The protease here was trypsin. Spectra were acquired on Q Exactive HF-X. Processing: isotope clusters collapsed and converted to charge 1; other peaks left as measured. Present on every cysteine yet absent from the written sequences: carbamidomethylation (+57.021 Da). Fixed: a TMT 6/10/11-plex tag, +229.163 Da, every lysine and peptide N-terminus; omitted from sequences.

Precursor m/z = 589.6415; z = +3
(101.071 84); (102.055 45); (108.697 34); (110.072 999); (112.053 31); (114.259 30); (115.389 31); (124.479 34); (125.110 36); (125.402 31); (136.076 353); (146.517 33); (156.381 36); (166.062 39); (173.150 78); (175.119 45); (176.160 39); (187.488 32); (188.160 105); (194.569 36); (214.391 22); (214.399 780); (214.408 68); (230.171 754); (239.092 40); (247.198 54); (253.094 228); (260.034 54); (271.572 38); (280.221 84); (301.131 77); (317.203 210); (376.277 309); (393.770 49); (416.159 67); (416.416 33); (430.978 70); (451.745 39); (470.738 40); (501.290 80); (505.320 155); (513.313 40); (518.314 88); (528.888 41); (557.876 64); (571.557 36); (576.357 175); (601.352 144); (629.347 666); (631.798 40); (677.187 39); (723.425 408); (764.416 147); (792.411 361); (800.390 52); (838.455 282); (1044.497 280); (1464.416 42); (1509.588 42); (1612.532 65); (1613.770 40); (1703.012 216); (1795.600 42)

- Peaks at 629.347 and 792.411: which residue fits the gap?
  Measured gap 163.064 versus residue mass 163.063: a match to tyrosine (Y).

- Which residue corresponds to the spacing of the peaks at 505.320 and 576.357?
  Difference 71.037, in line with alanine (A) (residue mass 71.037).

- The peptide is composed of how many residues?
  Number of residues: 11.

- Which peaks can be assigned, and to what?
  m/z 376.277: y1+
m/z 505.320: y2+
m/z 576.357: y3+
m/z 723.425: y4+
m/z 838.455: y5+
m/z 317.203: b1+
m/z 501.290: b3+
m/z 629.347: b4+
m/z 792.411: b5+
m/z 1044.497: b7+
m/z 601.352: a4+
m/z 764.416: a5+
m/z 253.094: int HD
m/z 301.131: int YH
m/z 416.159: int YHD
m/z 101.071: Q immonium
m/z 102.055: E immonium
m/z 110.072: H immonium
m/z 136.076: Y immonium
m/z 230.171: intact tag

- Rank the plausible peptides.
  SPSQYHDFAEK
Reliability: very high

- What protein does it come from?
  Transcription factor 20 (TCF20, Q9UGU0), residues 1005 to 1015.

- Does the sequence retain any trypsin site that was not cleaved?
  Missed sites: 0.

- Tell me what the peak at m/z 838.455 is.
  m/z 838.455 is labelled y5+, which refers to the last 5 residues (DFAEK), charge 1+.

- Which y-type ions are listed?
  y1, y2, y3, y4 and y5.